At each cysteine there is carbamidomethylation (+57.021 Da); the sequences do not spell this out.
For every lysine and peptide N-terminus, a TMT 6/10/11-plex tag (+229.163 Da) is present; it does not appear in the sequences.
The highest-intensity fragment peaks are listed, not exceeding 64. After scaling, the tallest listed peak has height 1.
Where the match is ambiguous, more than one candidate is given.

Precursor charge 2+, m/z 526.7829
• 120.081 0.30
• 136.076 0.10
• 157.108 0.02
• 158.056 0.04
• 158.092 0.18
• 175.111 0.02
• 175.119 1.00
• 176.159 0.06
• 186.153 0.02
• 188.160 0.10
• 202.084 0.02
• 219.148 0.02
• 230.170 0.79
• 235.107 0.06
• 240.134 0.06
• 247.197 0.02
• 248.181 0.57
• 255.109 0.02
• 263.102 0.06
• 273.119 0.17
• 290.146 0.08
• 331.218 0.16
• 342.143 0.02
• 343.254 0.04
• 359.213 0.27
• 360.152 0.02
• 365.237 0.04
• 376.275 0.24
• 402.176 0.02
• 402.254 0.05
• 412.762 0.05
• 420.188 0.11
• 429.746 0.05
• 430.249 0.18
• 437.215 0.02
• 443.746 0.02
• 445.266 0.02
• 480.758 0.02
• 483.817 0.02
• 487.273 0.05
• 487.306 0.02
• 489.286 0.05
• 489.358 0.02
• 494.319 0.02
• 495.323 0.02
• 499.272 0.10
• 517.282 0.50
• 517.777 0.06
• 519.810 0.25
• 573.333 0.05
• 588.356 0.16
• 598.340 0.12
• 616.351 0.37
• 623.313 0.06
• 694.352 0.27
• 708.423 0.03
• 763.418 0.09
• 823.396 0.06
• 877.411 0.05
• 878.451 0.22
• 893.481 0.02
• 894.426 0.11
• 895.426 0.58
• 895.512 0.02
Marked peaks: 120.081 (imm F); 157.108 (y1-H2O); 158.092 (y1-NH3); 175.119 (y1); 230.170 (cleaved tag); 235.107 (internal FD-CO); 263.102 (internal FD); 273.119 (y2-NH3); 290.146 (y2); 331.218 (a1); 359.213 (b1); 402.254 (a2); 420.188 (y3-NH3); 430.249 (b2); 437.215 (y3); 489.286 (a3); 499.272 (b3-H2O); 517.282 (b3); 517.777 (parent-H2O 2+); 588.356 (a4); 598.340 (b4-H2O); 616.351 (b4); 623.313 (y5); 694.352 (y6); 763.418 (b5); 878.451 (b6)
Ranked matches:
  EASVFDR | almost certain, 99%
PTMs: only the fixed ones; Calculated monoisotopic mass: 1051.5501 Da; Error: +1.1 ppm; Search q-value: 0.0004; From protein: Matrix-remodeling-associated protein 5 (MXRA5, Q9NR99); Precursor neutral mass: 1051.551 Da

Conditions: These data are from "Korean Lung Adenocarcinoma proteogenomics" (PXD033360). Organism(s): Homo sapiens. The sample: material: lung tissue; clinical group: never-smoker lung adenocarcinoma without EGFR or ALK alteration; extract: tryptic peptides, high-pH reversed-phase fraction, global proteome; fraction: 20. Cleavage enzyme: trypsin. Setup: Q Exactive, HCD.